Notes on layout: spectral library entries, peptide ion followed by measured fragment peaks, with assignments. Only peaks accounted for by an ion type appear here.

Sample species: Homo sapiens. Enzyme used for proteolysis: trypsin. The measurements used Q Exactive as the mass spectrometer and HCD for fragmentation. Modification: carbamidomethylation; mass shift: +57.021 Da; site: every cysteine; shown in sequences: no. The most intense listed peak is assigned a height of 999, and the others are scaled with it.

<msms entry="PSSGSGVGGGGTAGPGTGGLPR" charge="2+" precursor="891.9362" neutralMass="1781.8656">
<mz_array>157.097 167.082 175.119 185.092 226.118 272.171 754.427 811.445 882.480 1040.549 1097.568 1154.587 1211.612 1367.713</mz_array>
<intensity_array>298 357 539 458 98 137 236 269 104 115 127 283 999 111</intensity_array>
<annotation>"a2" "b2-H2O" "y1" "b2" "int. AGP" "y2" "y8" "y9" "y10" "y12" "y13" "y14" "y15" "y17"</annotation>
</msms>
Assignment confidence: 99%